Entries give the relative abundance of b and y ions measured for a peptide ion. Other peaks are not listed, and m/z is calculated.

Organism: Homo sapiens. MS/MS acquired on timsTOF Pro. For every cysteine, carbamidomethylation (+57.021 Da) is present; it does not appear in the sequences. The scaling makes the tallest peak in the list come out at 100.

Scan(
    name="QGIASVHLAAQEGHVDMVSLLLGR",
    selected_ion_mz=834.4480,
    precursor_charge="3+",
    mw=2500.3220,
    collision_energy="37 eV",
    mz_values=[458.31, 571.39, 648.86, 658.42, 713.38, 806.45, 807.41, 848.45, 888.53, 1003.56, 1066.57, 1102.09, 1102.63, 1262.65],
    intensity_values=[54, 41, 80, 68, 100, 48, 76, 32, 50, 54, 70, 61, 45, 21],
    assignment=["y4+", "y5+", "y12++", "y6+", "y13++", "b8+", "b16++", "y16++", "y8+", "y9+", "y20++", "y21++", "y10+", "b13+"]
)

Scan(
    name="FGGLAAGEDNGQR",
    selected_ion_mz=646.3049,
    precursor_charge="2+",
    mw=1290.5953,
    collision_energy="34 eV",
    mz_values=[205.10, 375.20, 474.24, 517.28, 775.33, 818.37, 846.37, 917.41, 1030.49, 1087.51],
    intensity_values=[76, 55, 100, 75, 68, 82, 77, 65, 64, 36],
    assignment=["b2+", "b4+", "y4+", "b6+", "y7+", "b9+", "y8+", "y9+", "y10+", "y11+"]
)

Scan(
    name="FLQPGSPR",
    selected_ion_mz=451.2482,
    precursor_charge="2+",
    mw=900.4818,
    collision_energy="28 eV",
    mz_values=[272.17, 416.23, 513.28, 641.34, 754.42],
    intensity_values=[32, 35, 100, 46, 26],
    assignment=["y2+", "y4+", "y5+", "y6+", "y7+"]
)

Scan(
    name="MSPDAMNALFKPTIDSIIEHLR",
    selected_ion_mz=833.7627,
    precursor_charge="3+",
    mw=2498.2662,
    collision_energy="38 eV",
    mz_values=[667.39, 780.47, 816.89, 982.53, 1035.06, 1078.47, 1163.08, 1293.72],
    intensity_values=[67, 49, 100, 67, 91, 65, 70, 71],
    assignment=["y5+", "y6+", "b15++", "y8+", "y18++", "b10+", "b21++", "y11+"]
)

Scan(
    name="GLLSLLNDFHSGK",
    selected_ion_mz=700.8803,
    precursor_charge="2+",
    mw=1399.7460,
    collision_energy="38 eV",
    mz_values=[291.17, 428.23, 690.32, 804.36, 917.45, 1030.53, 1117.56, 1230.65],
    intensity_values=[57, 100, 50, 60, 52, 34, 72, 63],
    assignment=["y3+", "y4+", "y6+", "y7+", "y8+", "y9+", "y10+", "y11+"]
)

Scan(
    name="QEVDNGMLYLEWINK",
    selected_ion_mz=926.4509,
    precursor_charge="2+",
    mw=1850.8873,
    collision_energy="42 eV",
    mz_values=[258.11, 374.24, 472.20, 560.32, 586.25, 643.27, 689.36, 802.45, 965.51],
    intensity_values=[100, 44, 31, 93, 45, 57, 97, 88, 16],
    assignment=["b2+", "y3+", "b4+", "y4+", "b5+", "b6+", "y5+", "y6+", "y7+"]
)